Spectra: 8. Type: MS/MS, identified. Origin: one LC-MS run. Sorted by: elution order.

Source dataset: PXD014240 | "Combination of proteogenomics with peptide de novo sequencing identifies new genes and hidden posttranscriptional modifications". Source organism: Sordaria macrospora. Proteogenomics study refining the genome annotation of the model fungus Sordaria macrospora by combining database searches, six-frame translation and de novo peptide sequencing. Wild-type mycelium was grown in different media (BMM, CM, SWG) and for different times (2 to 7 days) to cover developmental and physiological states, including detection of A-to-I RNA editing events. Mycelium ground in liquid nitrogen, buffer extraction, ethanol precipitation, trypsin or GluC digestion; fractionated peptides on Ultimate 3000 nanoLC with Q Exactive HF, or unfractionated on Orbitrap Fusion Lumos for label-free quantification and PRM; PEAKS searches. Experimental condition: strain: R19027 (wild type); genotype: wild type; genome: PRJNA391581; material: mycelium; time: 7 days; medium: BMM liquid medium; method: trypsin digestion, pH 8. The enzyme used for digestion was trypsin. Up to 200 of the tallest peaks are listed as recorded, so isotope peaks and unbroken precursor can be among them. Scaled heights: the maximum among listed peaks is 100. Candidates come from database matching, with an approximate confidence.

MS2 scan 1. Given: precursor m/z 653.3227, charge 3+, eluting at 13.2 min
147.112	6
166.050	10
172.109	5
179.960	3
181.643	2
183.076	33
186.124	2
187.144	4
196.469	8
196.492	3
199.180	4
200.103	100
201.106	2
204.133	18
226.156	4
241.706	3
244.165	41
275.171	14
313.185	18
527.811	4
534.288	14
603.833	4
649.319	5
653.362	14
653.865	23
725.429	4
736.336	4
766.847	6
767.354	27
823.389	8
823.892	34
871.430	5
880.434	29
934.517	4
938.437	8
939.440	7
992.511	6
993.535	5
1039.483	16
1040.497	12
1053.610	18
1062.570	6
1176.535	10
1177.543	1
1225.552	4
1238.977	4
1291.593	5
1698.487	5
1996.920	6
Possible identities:
1. AQILGNANHTTTSDASTAGK [99%]
Theoretical neutral mass: 1956.9501 Da
Explained intensity: 49%
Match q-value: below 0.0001
Identified fragments:
147.11 → y1
172.11 → a2
183.08 → b2-NH3
186.12 → y2-H2O
200.10 → b2
201.11 → b2 isotope
204.13 → y2
275.17 → y3
313.19 → b3
534.29 → y6
649.32 → y7
736.34 → y8
766.85 → y16++
823.39 → y17++
871.43 → y18-NH3++
938.44 → y10
939.44 → y10 isotope
1039.48 → y11
1176.54 → y12
1177.54 → y12 isotope

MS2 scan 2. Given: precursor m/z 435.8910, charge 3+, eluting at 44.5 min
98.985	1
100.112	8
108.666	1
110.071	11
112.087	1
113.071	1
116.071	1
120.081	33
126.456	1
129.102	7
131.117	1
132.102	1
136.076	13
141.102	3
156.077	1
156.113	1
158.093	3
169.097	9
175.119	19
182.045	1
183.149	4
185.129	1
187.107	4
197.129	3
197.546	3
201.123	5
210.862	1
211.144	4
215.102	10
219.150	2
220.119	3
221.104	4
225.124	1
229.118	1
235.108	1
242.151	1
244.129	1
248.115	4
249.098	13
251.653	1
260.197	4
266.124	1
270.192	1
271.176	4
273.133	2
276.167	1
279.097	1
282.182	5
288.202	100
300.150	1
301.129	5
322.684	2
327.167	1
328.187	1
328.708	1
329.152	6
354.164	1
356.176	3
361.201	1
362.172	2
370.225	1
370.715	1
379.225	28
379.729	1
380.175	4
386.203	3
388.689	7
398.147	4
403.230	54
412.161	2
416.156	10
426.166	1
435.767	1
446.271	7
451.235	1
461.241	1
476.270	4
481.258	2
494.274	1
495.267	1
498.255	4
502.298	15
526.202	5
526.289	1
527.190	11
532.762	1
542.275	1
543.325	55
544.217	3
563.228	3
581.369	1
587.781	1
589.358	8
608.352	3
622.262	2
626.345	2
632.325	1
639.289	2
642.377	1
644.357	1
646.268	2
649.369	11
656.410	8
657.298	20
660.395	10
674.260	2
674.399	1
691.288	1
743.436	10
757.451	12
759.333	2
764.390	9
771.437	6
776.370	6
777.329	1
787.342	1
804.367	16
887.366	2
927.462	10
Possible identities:
1. LQHYDFVDLR [99%]
Theoretical neutral mass: 1304.6513 Da
Explained intensity: 56%
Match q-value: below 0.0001
Identified fragments:
110.07 → imm H
112.09 → imm R-NH3
120.08 → imm F
136.08 → imm Y
158.09 → y1-NH3
175.12 → y1
187.11 → internal VD-CO
201.12 → internal DL-CO
215.10 → internal VD
225.12 → b2-NH3
229.12 → internal DL
242.15 → b2
251.65 → y4++
266.12 → internal QH
270.19 → y2-H2O
271.18 → y2-NH3
273.13 → internal HY-CO
279.10 → internal YD
288.20 → y2
301.13 → internal HY
328.19 → internal VDL
329.15 → b5++
361.20 → b3-H2O
362.17 → internal DFV
386.20 → y3-NH3
403.23 → y3
416.16 → internal HYD
426.17 → internal YDF
502.30 → y4
532.76 → y8++
542.28 → b4
544.22 → internal QHYD
563.23 → internal HYDF
587.78 → y9-H2O++
639.29 → b5-H2O
649.37 → y5
657.30 → b5
764.39 → y6
776.37 → a6
787.34 → b6-NH3
804.37 → b6
927.46 → y7

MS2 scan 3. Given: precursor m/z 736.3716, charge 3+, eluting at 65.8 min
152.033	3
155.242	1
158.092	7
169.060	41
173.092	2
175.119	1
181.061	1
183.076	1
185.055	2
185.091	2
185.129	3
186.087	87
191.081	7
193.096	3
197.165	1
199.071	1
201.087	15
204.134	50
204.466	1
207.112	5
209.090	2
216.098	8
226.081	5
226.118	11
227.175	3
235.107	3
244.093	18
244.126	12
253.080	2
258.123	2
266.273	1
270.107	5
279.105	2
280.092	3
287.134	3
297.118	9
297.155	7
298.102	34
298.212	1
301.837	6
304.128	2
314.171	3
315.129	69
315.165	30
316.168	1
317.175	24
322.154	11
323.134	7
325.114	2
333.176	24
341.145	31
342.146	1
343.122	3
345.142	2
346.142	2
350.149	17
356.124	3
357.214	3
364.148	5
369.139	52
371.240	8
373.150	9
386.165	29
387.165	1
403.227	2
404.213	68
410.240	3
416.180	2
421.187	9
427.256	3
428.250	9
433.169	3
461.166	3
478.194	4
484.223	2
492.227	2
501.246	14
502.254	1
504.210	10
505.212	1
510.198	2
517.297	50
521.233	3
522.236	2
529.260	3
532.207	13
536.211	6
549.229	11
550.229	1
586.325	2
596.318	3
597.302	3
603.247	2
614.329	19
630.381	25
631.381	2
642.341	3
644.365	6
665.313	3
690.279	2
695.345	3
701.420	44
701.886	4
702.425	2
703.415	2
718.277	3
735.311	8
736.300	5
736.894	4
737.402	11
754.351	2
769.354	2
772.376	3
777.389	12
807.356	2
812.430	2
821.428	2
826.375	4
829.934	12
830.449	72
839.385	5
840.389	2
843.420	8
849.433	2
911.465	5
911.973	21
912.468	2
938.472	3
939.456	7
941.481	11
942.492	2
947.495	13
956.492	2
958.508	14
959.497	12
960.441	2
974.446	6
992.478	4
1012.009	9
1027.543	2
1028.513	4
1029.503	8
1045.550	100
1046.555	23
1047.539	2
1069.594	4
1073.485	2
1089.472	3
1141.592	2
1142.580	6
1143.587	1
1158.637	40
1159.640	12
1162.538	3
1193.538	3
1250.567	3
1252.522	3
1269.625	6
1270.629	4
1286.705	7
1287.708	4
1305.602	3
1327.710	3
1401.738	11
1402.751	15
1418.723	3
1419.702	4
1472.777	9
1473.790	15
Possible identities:
1. ANEAYWADKISQEALLAEGK [99%]
Theoretical neutral mass: 2206.0906 Da
Explained intensity: 72%
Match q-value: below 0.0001
Identified fragments:
158.09 → a2
169.06 → b2-NH3
173.09 → internal EA-CO
183.08 → internal EA-H2O
185.13 → internal AL
186.09 → b2
201.09 → internal EA
204.13 → y2
207.11 → internal AY-CO
216.10 → internal SQ
226.08 → internal NE-H2O
227.18 → internal LL
235.11 → internal AY
244.09 → internal NE
244.13 → internal DK
258.12 → internal WA
287.13 → a3
297.12 → b3-H2O
298.10 → b3-NH3
298.21 → internal ALL
314.17 → internal EAL
315.13 → b3
315.17 → y3-H2O
316.17 → y3-H2O isotope
322.15 → internal YW-CO
333.18 → y3
345.14 → internal SQE
350.15 → internal YW
357.21 → internal DKI
364.15 → internal EAY
369.14 → b4-NH3
373.15 → internal WAD
386.17 → b4
387.17 → b4 isotope
404.21 → y4
421.19 → internal AYW
427.26 → internal EALL
428.25 → internal ADKI
478.19 → internal NEAY
501.25 → internal WADK
517.30 → y5
521.23 → a5
532.21 → b5-NH3
536.21 → internal YWAD
549.23 → b5
550.23 → internal EAYW
630.38 → y6
631.38 → y6 isotope
701.42 → y7
702.43 → y7 isotope
718.28 → b6-NH3
821.43 → y15-NH3++
829.93 → y15++
830.45 → y8
911.47 → y16++
938.47 → y17-NH3++
941.48 → y9-NH3
942.49 → y9-NH3 isotope
958.51 → y9
1027.54 → y10-H2O
1028.51 → y10-NH3
1045.55 → y10
1046.56 → y10 isotope
1141.59 → y11-NH3
1158.64 → y11
1159.64 → y11 isotope
1162.54 → b10
1401.74 → y13
1402.75 → y13 isotope
1472.78 → y14
1473.79 → y14 isotope

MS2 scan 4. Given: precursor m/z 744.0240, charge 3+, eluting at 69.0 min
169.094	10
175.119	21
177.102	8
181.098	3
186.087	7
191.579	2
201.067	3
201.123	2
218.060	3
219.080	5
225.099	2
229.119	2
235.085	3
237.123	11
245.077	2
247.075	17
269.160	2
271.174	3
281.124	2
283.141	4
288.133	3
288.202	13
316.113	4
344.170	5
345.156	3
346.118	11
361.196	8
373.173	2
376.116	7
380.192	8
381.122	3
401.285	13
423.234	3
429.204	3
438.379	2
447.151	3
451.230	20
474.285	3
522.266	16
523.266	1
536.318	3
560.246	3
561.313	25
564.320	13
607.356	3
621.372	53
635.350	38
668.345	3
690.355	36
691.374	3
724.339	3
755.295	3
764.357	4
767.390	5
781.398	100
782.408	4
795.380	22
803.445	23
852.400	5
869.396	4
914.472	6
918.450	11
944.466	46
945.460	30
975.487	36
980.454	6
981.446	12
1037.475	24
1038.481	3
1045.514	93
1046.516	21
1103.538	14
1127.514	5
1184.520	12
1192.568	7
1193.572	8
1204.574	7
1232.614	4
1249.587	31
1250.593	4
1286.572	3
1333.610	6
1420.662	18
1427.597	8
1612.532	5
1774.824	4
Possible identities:
1. MDEALLHSETGAGDLESIWR [90%]
Theoretical neutral mass: 2229.0372 Da
Explained intensity: 30%
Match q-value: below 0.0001
Identified fragments:
175.12 → y1
186.09 → internal GAG
219.08 → a2
247.08 → b2
316.11 → internal DEA
344.17 → y2-NH3
361.20 → y2
376.12 → b3
447.15 → b4
451.23 → y7-NH3++
474.29 → y3
560.25 → b5
561.31 → y4
690.36 → y5
803.45 → y6
918.45 → y7
975.49 → y8
1103.54 → y10
1127.51 → b10
1184.52 → b11
1204.57 → y11
1333.61 → y12
1420.66 → y13
1427.60 → b14

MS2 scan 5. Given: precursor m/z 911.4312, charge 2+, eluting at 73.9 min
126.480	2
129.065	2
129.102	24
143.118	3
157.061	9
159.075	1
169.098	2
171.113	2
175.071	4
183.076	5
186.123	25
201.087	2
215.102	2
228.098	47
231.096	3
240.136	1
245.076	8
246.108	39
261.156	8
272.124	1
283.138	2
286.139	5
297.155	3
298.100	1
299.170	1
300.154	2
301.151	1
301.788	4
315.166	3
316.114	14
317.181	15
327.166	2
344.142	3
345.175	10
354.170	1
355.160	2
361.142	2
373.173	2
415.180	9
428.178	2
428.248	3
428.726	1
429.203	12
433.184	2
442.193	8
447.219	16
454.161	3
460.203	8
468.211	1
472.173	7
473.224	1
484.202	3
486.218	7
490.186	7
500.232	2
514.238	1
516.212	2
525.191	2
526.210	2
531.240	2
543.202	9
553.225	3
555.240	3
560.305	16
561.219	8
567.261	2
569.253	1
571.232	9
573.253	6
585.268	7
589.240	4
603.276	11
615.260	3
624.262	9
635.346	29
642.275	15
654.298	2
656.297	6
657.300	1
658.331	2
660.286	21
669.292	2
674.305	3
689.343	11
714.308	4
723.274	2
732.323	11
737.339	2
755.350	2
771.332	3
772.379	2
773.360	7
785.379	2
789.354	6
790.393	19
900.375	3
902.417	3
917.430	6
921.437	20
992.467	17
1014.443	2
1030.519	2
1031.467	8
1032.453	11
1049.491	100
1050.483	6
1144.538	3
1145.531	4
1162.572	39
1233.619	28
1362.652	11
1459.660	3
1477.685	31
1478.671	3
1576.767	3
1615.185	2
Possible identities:
1. SSAVDEAIGAMTELEGKN [99%]
Theoretical neutral mass: 1820.8462 Da
Explained intensity: 73%
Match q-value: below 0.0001
Identified fragments:
129.07 → internal GA
143.12 → internal AV-CO
157.06 → b2-H2O
159.08 → internal SA
171.11 → internal AV
175.07 → b2
183.08 → internal EA-H2O
186.12 → internal GK
201.09 → internal EA
215.10 → internal VD
228.10 → b3-H2O
231.10 → internal TE
245.08 → internal DE
246.11 → b3
261.16 → y2
286.14 → internal AVD
297.16 → internal EGK-H2O
298.10 → internal DEA-H2O
300.15 → internal LEG
301.15 → y3-NH3
315.17 → internal EGK
316.11 → internal DEA
317.18 → a4
327.17 → b4-H2O
344.14 → internal VDE
345.18 → b4
373.17 → internal SAVD
415.18 → internal AVDE
428.25 → internal LEGK
429.20 → y4-H2O
442.19 → b5-H2O
447.22 → y4
460.20 → b5
473.22 → internal TELE
560.31 → y5
571.23 → b6-H2O
589.24 → b6
642.28 → b7-H2O
660.29 → b7
689.34 → y6
755.35 → b8-H2O
772.38 → y7-H2O
773.36 → b8
790.39 → y7
902.42 → precursor-H2O++
921.44 → y8
992.47 → y9
1014.44 → b11-H2O
1031.47 → y10-H2O
1032.45 → b11
1049.49 → y10
1145.53 → y11-NH3
1162.57 → y11
1233.62 → y12
1362.65 → y13
1459.66 → y14-H2O
1477.69 → y14
1576.77 → y15

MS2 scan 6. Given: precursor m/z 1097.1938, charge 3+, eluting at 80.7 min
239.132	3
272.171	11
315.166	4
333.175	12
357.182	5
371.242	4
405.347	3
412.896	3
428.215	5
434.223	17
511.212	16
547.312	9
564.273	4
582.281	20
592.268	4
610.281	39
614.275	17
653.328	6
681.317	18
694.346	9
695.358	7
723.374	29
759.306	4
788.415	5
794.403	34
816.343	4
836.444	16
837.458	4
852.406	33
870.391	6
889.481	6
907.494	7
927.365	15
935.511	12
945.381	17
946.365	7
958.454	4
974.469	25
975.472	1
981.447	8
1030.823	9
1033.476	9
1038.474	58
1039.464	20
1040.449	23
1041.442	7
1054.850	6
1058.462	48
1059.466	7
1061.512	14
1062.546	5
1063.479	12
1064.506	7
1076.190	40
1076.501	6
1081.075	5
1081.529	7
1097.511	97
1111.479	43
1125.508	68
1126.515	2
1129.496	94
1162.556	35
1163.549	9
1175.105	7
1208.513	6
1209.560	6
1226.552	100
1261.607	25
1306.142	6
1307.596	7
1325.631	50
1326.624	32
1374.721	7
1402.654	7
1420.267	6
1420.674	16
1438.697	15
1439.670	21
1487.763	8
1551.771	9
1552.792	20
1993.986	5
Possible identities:
1. ADLGAGESDEIAPSDGPGVLIVTSGEGTM[Oxidation]LTEGK [99%]
Theoretical neutral mass: 3288.5555 Da
Explained intensity: 56%
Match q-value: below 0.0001
Identified fragments:
315.17 → y3-H2O
333.18 → y3
357.18 → b4
428.22 → b5
434.22 → y4
511.21 → internal PSDGPG
547.31 → y5
614.28 → b7
694.35 → y6
788.42 → y8-CH4SO
816.34 → b9
852.41 → y8
927.37 → b10-H2O
945.38 → b10
981.45 → y9
1038.47 → y10
1040.45 → b11-H2O
1058.46 → b11
1059.47 → b11 isotope
1061.51 → y11-CH4SO
1111.48 → b12-H2O
1125.51 → y11
1126.52 → y11 isotope
1129.50 → b12
1162.56 → y12-CH4SO
1226.55 → b13
1307.60 → y13-H2O
1325.63 → y13
1326.62 → y13 isotope
1420.67 → y14-H2O
1438.70 → y14
1551.77 → y15

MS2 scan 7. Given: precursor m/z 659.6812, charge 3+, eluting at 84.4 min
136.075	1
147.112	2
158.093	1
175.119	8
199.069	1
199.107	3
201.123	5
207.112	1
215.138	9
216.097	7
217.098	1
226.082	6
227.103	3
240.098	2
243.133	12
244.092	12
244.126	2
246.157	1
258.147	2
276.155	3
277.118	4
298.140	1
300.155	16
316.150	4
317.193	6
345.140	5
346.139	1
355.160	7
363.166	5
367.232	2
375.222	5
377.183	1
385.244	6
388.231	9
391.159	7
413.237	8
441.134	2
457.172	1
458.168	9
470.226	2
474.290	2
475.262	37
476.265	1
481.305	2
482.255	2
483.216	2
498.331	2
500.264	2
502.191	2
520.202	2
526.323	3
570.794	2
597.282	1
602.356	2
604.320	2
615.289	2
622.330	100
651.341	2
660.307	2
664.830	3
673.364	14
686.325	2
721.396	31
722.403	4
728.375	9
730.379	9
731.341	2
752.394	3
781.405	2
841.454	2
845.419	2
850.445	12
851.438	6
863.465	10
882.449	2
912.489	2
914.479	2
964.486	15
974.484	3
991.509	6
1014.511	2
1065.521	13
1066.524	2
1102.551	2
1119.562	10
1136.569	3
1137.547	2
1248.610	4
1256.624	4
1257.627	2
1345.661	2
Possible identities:
1. LEGLISDLATNEVFSAAAR [99%]
Theoretical neutral mass: 1976.0215 Da
Explained intensity: 67%
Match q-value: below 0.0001
Identified fragments:
158.09 → y1-NH3
175.12 → y1
201.12 → internal IS
215.14 → a2
216.10 → internal TN
217.10 → internal TN isotope
226.08 → internal NE-H2O
243.13 → b2
244.09 → internal NE
246.16 → y2
298.14 → internal ISD-H2O
300.16 → b3
316.15 → internal ISD
317.19 → y3
345.14 → internal TNE
346.14 → internal TNE isotope
377.18 → internal FSAA
385.24 → a4
388.23 → y4
413.24 → b4
475.26 → y5
476.27 → y5 isotope
498.33 → a5
526.32 → b5
604.32 → y6-H2O
622.33 → y6
721.40 → y7
722.40 → y7 isotope
728.38 → b7
841.45 → b8
850.45 → y8
912.49 → b9
964.49 → y9
1065.52 → y10
1066.52 → y10 isotope
1136.57 → y11
1256.62 → b12
1257.63 → b12 isotope

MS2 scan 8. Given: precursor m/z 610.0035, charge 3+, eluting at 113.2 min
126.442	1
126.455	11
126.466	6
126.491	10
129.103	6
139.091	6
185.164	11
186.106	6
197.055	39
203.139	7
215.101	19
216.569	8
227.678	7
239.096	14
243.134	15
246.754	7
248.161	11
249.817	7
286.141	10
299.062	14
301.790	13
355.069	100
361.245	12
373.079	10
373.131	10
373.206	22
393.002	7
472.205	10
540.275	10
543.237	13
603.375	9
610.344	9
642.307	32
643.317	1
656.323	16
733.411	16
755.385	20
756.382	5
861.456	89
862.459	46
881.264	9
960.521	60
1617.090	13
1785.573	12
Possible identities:
1. VDAADVALLVEELELTK [99%]
Theoretical neutral mass: 1826.9877 Da
Explained intensity: 43%
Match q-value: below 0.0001
Identified fragments:
129.10 → y1-H2O
215.10 → b2
248.16 → y2
286.14 → b3
361.25 → y3
472.21 → b5
603.38 → y5
642.31 → b7
755.39 → b8
756.38 → b8 isotope
861.46 → y7
862.46 → y7 isotope
960.52 → y8